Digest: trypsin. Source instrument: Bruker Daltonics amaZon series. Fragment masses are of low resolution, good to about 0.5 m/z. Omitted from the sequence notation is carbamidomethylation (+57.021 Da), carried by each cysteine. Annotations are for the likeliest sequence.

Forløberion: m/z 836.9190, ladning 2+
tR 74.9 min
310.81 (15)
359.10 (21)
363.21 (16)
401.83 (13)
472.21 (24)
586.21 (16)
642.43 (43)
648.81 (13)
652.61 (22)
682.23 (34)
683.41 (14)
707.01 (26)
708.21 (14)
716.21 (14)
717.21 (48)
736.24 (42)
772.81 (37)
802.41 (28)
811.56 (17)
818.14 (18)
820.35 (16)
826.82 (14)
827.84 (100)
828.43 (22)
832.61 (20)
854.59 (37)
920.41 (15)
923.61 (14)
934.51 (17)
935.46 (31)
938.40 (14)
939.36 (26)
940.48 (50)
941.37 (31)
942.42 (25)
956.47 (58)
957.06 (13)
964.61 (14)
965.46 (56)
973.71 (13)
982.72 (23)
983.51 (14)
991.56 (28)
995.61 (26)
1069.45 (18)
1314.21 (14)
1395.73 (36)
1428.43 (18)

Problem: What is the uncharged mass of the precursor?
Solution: The m/z less the proton mass (1.00728), all multiplied by 2, is 1671.823 Da.

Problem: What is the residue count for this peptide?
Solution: Peptide length = 15 residues.

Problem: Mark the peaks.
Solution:
ion	m/z
prec-H2O 2+	827.84
b_8	956.47
y_7	717.21
y_12 2+ or y_6-H2O	642.43
y_8	854.59
b_7-NH3	802.41
y_13 2+	707.01
b_8-NH3	939.36
y_4	472.21
y_9	982.72
y_3	359.10
y_10	1069.45
b_5-H2O	586.21
b_8-H2O	938.40

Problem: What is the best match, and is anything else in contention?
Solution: MEETISQHGGMLIAR (0.98)

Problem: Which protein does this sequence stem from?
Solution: Small ribosomal subunit protein bS6 (rpsF, S7TQL5), residues 26 to 40.